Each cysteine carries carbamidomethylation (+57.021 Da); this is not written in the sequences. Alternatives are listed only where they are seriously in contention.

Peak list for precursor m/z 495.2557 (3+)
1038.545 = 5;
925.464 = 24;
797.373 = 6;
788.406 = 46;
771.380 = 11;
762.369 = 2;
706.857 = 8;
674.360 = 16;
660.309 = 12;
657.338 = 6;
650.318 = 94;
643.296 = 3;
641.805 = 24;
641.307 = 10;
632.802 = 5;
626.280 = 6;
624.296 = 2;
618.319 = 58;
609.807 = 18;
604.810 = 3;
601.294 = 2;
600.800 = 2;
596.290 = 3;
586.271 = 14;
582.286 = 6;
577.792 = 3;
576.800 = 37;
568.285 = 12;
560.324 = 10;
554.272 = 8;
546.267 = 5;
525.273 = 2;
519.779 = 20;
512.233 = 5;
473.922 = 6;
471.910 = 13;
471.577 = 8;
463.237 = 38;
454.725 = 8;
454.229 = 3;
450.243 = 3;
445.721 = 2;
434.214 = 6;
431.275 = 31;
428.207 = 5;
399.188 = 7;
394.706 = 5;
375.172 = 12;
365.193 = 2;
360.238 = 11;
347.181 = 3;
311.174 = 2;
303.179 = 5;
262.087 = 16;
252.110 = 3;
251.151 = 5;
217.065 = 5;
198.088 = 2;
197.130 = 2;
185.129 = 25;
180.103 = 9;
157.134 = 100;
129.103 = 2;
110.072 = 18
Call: ALM(+15.99)NLHNNEAGRK
Conf.: confident
Mods: oxidation on M3
Elemental formula: C60H102N22O20S
Calculated mass: 1482.7361 Da
Precursor error: +6.1 ppm
Taxon: Homo sapiens
Observed mass: 1482.745 Da
Identified fragments:
- y3, 360.238
- y4, 431.275
- y6, 674.360
- y7, 788.406
- y7++, 394.706
- y8, 925.464
- y8++, 463.237
- y9, 1038.545
- y9++, 519.779
- y10++, 576.800
- y11++, 650.318
- y12++, 706.857
- y12+++, 471.577
- b2, 185.129
- y1-H2O, 129.103
- y6-NH3, 657.338
- y7-NH3, 771.380
- y8-H2O++, 454.229
- y8-NH3++, 454.725
- y10-NH3++, 568.285
- y11-CH4SO++, 618.319
- y11-H2O++, 641.307
- y11-NH3++, 641.805
- a2, 157.134
- prec-CH4SO+++, 473.922
- int(LH), 251.151
- int(HN), 252.110
- int(M(+15.99)N), 262.087
- int(NLH), 365.193
- int(LM(+15.99)N), 375.172
- int(M(+15.99)NLH), 512.233
- H immonium, 110.072
- y12+++ M+1, 471.910

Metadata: Organism of origin: Homo sapiens. Cleavage enzyme: trypsin. MS/MS fragmentation: HCD.